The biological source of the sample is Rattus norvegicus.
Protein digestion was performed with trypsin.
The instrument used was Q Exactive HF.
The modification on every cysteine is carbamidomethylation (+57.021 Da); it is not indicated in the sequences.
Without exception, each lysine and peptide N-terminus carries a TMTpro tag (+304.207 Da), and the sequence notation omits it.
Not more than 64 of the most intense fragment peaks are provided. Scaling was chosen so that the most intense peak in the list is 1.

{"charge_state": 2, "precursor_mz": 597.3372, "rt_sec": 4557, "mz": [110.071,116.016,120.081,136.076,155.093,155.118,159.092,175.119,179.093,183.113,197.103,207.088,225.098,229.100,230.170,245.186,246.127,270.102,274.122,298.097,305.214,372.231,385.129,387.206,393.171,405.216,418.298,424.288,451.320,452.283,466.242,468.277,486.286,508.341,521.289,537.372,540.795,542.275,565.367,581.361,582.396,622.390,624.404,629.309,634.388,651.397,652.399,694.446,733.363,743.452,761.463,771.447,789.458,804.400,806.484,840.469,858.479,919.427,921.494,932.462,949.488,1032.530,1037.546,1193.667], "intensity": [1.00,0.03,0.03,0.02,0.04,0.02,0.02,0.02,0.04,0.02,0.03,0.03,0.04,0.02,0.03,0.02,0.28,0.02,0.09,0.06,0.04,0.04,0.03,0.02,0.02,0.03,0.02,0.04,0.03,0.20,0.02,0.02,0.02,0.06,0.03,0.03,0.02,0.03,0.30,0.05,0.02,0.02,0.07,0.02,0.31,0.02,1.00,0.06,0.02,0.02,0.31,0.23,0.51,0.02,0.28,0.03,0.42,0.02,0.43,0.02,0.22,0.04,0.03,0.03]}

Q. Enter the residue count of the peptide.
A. It contains 7 residues.

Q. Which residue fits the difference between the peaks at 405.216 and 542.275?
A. A residue mass of 137.059, that of histidine (H), matches the observed gap of 137.059.

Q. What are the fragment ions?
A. 110.07 = immonium H, 652.40 = b3+, 789.46 = b4+, 921.49 = a5+, 761.46 = a4+, 634.39 = b3-H2O+, 565.37 = b2+, 246.13 = int(CL-CO), 771.45 = b4-H2O+, 949.49 = b5+, 452.28 = b1+, 274.12 = int(CL), 624.40 = a3+, 298.10 = int(HC), 424.29 = a1+, 305.21 = tag ion, 225.10 = int(SH), 542.28 = y4+, 197.10 = int(SH-CO), 537.37 = a2+, 207.09 = int(SH-H2O), 385.13 = int(SHC), 120.08 = immonium F, 405.22 = y3+, 1193.67 = precursor+, 245.19 = y2+, 629.31 = y5+, 270.10 = int(HC-CO), 387.21 = y3-H2O+, 466.24 = b5-H2O++

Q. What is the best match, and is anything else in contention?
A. FLSHCLL
Probability correct: 95%
Runners-up: none in contention

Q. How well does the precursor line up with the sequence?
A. The m/z calculates to 597.3372, so the error is 0.0 ppm.

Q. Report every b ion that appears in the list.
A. b1, b2, b3, b4 and b5.

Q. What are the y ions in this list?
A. y2, y3, y4 and y5.